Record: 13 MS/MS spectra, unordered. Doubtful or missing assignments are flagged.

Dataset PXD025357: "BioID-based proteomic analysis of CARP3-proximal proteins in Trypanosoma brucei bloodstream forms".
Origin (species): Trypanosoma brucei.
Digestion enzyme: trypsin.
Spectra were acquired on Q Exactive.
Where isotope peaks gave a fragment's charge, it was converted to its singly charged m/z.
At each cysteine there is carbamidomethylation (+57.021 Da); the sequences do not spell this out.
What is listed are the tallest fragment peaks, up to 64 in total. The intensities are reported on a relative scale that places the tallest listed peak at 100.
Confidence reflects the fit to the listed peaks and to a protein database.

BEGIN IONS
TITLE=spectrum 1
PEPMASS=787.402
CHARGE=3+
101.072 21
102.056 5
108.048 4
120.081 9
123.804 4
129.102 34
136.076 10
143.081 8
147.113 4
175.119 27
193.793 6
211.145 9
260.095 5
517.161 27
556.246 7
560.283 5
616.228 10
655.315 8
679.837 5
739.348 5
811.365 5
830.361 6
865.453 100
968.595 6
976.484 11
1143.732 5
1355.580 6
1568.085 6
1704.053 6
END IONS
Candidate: (pyro)-QM(ox)EEVLTKPVAAAQPLVDEHR, probability 90%
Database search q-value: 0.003; Protein: N-acetyltransferase, putative (Tb07.22O10.340, Q57XN8)
Interpreted peaks: 865.453 is y7+, 517.161 is b4+, 175.119 is y1+, 101.072 is immonium Q, 976.484 is y8-NH3+, 616.228 is b5+, 211.145 is internal PL, 655.315 is y5+, 143.081 is internal AA, 556.246 is y4+, 830.361 is b7+, 102.056 is immonium E

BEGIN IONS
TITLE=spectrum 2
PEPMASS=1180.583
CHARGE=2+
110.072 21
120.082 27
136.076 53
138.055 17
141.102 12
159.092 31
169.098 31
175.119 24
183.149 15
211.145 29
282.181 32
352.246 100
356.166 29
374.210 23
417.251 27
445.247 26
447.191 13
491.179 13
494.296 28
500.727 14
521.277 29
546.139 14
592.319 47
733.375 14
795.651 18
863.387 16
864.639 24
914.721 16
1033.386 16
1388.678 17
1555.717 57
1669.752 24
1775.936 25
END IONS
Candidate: APLYFVNPAYDSAAAWEFISK, probability 90%
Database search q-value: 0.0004; Protein: phosphatidylinositol-3,5-bisphosphate 3-phosphatase (TB927.1.3300, Q4GYP3)
Interpreted peaks: 1555.717 is y14+, 136.076 is immonium Y, 592.319 is b5+, 282.181 is b3+, 159.092 is immonium W, 169.098 is b2+, 211.145 is internal PL, 521.277 is internal PLYF, 494.296 is y4+, 120.082 is immonium F, 417.251 is a4+, 445.247 is b4+, 1669.752 is y15+, 374.210 is internal PLY, 183.149 is internal PL-CO, 447.191 is internal PAYD, 141.102 is a2+

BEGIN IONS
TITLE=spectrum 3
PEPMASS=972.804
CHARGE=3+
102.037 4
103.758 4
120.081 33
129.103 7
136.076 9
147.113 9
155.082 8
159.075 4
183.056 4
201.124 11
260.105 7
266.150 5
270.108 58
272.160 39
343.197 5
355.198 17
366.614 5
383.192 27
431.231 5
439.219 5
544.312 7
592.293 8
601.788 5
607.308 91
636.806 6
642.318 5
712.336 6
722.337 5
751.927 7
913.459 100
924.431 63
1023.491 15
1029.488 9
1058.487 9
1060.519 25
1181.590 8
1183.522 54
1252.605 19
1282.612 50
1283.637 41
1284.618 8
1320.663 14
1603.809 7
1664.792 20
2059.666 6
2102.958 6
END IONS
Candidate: TGLFKDGEVSFAPGDIVCVTTDPAYEK, probability 90%
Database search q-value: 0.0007; Protein: Pyruvate kinase 1 (PYK1, P30615)
Interpreted peaks: 607.308 is y5+, 924.431 is y8+, 270.108 is internal PGD, 1183.522 is y10+, 1282.612 is y11+, 272.160 is b3+, 120.081 is immonium F, 383.192 is internal PGDI, 1664.792 is y15+, 1252.605 is b12+, 1023.491 is y9+, 201.124 is internal VT, 147.113 is y1+, 136.076 is immonium Y, 1181.590 is b11+, 155.082 is internal PG, 260.105 is internal VC, 129.103 is y1-H2O+, 722.337 is y6+, 439.219 is y3+, 159.075 is b2+

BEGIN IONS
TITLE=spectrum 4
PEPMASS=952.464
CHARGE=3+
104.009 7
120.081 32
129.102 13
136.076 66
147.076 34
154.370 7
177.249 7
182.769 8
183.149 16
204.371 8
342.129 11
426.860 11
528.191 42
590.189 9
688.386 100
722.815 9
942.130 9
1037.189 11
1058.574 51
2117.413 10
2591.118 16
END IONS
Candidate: (pyro)-QTEEGMELFHVAQQSVAAEVPITETK, probability 60%
Interpreted peaks: 688.386 is y6+, 1058.574 is y10+, 528.191 is b5+, 120.081 is immonium F, 129.102 is y1-H2O+, 342.129 is b3+

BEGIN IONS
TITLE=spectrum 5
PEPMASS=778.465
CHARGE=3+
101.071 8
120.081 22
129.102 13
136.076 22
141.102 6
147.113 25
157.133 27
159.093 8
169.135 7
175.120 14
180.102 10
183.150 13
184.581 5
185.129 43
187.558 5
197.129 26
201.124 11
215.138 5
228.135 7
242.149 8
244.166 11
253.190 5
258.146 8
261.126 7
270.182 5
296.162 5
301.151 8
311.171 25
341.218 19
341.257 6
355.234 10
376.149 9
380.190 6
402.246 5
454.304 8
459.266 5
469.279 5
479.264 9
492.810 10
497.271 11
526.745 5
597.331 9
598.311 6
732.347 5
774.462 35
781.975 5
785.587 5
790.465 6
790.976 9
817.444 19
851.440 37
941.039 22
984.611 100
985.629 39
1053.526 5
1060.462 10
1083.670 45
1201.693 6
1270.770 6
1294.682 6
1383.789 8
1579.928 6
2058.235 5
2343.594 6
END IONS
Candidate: ALIGVVSNPVNSVVPIASEVLKK, probability 90%
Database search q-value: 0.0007; Protein: Malate dehydrogenase (Tb10.70.5110, Q38BY9)
Interpreted peaks: 984.611 is y9+, 1083.670 is y10+, 185.129 is b2+, 774.462 is y7+, 157.133 is a2+, 311.171 is internal NPV, 147.113 is y1+, 129.102 is y1-H2O+, 497.271 is internal PVNSV, 355.234 is b4+, 492.810 is y9++, 301.151 is internal VSN, 454.304 is b5+, 1579.928 is y15+, 341.257 is internal VLK, 790.465 is y15++, 781.975 is y15-NH3++, 270.182 is internal IGV

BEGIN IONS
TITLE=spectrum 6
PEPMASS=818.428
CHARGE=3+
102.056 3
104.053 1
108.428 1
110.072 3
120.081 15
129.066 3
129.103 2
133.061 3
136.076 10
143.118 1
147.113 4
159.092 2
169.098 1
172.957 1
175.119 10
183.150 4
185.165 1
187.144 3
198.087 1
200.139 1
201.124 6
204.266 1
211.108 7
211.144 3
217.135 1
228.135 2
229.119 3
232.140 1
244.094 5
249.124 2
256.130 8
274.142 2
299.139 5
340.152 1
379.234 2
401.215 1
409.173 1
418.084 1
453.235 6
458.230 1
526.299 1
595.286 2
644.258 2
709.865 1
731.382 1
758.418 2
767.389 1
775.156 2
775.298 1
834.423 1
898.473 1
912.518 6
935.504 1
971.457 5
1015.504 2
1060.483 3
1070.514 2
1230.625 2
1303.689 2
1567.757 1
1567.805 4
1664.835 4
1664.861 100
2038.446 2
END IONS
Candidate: SSVLSAMLPPALVCFLTAHGPER, probability 90%
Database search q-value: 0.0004; Protein: Endosomal trafficking protein RME-8, putative (Tb06.2N9.230, Q584Z0)
Interpreted peaks: 1664.861 is y15+, 120.081 is immonium F, 175.119 is y1+, 256.130 is b3-H2O+, 201.124 is internal LS, 183.150 is internal LP-CO, 1567.805 is y14+, 102.056 is immonium E, 110.072 is immonium H, 211.144 is internal LP, 379.234 is internal LPPA, 595.286 is y5+, 274.142 is b3+, 767.389 is y7+, 401.215 is y3+, 169.098 is internal PA, 104.053 is immonium M, 458.230 is y4+

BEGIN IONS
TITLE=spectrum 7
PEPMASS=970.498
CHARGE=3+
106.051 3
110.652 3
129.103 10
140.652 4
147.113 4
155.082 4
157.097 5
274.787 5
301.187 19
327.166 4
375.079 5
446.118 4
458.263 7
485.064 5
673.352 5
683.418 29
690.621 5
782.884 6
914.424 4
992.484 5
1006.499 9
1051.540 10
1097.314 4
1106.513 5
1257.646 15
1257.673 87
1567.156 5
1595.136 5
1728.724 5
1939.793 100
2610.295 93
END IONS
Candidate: LVSPPDAQSSGSPTGIASPPAHGDPLLGGAR, probability 60%
Interpreted peaks: 2610.295 is y28+, 1257.673 is y13+, 683.418 is y7+, 1051.540 is y23++

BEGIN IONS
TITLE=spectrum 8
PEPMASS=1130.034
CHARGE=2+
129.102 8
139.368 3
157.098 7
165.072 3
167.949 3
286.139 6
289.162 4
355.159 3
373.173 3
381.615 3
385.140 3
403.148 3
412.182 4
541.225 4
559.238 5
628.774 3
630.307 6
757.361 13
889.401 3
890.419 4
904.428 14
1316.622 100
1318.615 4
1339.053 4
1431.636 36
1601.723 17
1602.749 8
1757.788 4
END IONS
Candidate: GVESEGVGIDPSDIFSSFFGGR, probability 90%
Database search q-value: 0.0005; Protein: Chaperone protein DnaJ, putative (30J2.30, Q585V4)
Interpreted peaks: 1316.622 is y12+, 1431.636 is y13+, 904.428 is y8+, 757.361 is y7+, 129.102 is a2+, 157.098 is b2+, 286.139 is b3+, 559.238 is b6+, 289.162 is y3+, 541.225 is b6-H2O+, 355.159 is b4-H2O+, 373.173 is b4+, 403.148 is internal ESEG

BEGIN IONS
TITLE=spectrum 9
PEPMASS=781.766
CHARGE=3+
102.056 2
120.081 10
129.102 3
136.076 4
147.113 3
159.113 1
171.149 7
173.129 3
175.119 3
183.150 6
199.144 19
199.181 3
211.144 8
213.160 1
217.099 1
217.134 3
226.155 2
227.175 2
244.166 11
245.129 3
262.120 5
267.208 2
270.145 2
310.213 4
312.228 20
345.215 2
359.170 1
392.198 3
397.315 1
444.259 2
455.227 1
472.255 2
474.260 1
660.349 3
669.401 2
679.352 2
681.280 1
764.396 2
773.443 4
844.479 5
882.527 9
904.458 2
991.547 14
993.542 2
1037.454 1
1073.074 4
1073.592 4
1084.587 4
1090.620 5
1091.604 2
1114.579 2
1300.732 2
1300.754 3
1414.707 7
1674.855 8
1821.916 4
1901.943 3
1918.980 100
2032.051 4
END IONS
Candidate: VVLIPFFLGSADSDGRPLGNIR, probability 99%
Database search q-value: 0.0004; Protein: Chromatin binding protein, putative (Tb11.02.4610, Q384Z2)
Interpreted peaks: 1918.980 is y18+, 312.228 is b3+, 199.144 is b2+, 120.081 is immonium F, 882.527 is y8+, 211.144 is internal IP, 1414.707 is y14+, 171.149 is a2+, 183.150 is internal IP-CO, 1073.074 is y20++, 1821.916 is y17+, 2032.051 is y19+, 1084.587 is y10+, 175.119 is y1+, 392.198 is internal PFF, 199.181 is internal LI-CO, 217.134 is internal PF-CO, 1901.943 is y18-NH3+, 245.129 is internal PF, 669.401 is y6+, 764.396 is y15++, 227.175 is internal LI, 679.352 is y13++, 213.160 is internal VL

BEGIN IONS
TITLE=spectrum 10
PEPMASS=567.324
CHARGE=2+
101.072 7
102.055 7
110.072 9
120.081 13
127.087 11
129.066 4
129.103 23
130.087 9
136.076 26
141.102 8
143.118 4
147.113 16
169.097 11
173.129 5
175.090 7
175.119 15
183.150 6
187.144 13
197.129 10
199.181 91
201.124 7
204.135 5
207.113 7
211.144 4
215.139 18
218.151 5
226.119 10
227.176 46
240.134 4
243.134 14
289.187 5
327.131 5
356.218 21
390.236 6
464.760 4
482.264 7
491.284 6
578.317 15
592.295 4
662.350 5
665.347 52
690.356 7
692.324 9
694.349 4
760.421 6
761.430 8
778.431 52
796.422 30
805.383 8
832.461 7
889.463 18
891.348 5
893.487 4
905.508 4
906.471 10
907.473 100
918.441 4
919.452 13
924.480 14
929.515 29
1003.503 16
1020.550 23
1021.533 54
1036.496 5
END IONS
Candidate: ILEISSTTAAK, probability 99%
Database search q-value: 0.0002; Protein: Armadillo/beta-catenin-like repeat (Tb10.61.2450, Q388H0)
Interpreted peaks: 907.473 is y9+, 199.181 is a2+, 665.347 is y7+, 778.431 is y8+, 227.176 is b2+, 129.103 is y1-H2O+, 1020.550 is y10+, 356.218 is b3+, 215.139 is internal LE-CO, 889.463 is y9-H2O+, 147.113 is y1+, 578.317 is y6+, 243.134 is internal LE, 130.087 is y1-NH3+, 102.055 is immonium E, 201.124 is y2-NH3+, 390.236 is y4+, 491.284 is y5+, 760.421 is y8-H2O+, 218.151 is y2+, 289.187 is y3+

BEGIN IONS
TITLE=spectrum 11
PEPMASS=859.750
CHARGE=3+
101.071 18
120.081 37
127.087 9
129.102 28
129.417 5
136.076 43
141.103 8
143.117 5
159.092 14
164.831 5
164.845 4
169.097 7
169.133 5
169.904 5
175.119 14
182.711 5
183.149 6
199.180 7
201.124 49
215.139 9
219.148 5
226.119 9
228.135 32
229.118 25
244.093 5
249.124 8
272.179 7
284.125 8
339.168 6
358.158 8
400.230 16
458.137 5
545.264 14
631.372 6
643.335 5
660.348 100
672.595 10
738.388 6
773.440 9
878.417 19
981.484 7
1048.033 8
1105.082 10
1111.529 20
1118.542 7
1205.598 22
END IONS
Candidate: DIEPGEELNISYVDETLPYPQR, probability 90%
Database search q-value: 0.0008; Protein: SET domain-containing protein (Tb10.6k15.2470, Q38AF8)
Interpreted peaks: 660.348 is y5+, 201.124 is a2+, 136.076 is immonium Y, 228.135 is internal LN, 229.118 is b2+, 101.071 is immonium Q, 400.230 is y3+, 175.119 is y1+, 773.440 is y6+, 215.139 is internal TL, 226.119 is internal PQ, 358.158 is b3+, 284.125 is internal EPG, 1118.542 is y9+

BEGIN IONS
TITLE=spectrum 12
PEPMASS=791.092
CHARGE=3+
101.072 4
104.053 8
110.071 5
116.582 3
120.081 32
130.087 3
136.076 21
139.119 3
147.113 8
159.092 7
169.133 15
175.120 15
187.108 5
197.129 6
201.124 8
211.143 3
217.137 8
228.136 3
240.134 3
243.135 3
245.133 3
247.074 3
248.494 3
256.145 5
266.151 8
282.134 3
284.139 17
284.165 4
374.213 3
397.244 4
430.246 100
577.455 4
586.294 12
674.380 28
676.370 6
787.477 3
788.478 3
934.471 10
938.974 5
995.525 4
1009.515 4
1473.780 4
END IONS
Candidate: VPSVLYGIMHQVIGSNFVPWK, probability 90%
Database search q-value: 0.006; Protein: Uncharacterized protein (Tb09.160.4760, Q38ES9)
Interpreted peaks: 430.246 is y3+, 120.081 is immonium F, 136.076 is immonium Y, 284.139 is internal PW, 169.133 is a2+, 934.471 is y8+, 217.137 is internal IM-CO, 266.151 is b3-H2O+, 104.053 is immonium M, 147.113 is y1+, 159.092 is immonium W, 197.129 is b2+, 676.370 is y5+, 187.108 is internal SV, 256.145 is internal PW-CO, 110.071 is immonium H, 101.072 is immonium Q, 284.165 is b3+, 397.244 is internal PSVL, 130.087 is y1-NH3+, 245.133 is internal IM, 228.136 is internal QV

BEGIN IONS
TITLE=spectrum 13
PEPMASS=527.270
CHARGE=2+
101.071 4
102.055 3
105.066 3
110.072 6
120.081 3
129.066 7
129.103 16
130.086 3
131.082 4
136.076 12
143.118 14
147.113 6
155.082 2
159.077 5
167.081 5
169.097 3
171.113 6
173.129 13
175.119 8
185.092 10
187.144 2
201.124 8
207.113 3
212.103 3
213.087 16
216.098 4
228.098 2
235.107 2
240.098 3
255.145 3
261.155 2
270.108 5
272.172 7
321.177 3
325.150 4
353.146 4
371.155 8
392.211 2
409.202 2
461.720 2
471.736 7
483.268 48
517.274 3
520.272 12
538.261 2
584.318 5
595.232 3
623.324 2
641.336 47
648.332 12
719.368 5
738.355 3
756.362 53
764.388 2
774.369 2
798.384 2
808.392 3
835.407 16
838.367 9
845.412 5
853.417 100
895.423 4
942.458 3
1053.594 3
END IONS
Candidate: LSPDGTPNPR, probability 99%
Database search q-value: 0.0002; Protein: Uncharacterized protein (Tb09.211.2160, Q38DU1)
Interpreted peaks: 853.417 is y8+, 756.362 is y7+, 483.268 is y4+, 641.336 is y6+, 213.087 is internal PD, 835.407 is y8-H2O+, 173.129 is a2+, 185.092 is internal SP, 175.119 is y1+, 371.155 is internal PDGT, 201.124 is b2+, 272.172 is y2+, 167.081 is internal SP-H2O, 159.077 is internal GT, 270.108 is internal PDG, 584.318 is y5+, 131.082 is internal GT-CO, 212.103 is internal PN, 738.355 is y7-H2O+, 255.145 is y2-NH3+, 321.177 is y6++, 461.720 is y9-H2O++, 623.324 is y6-H2O+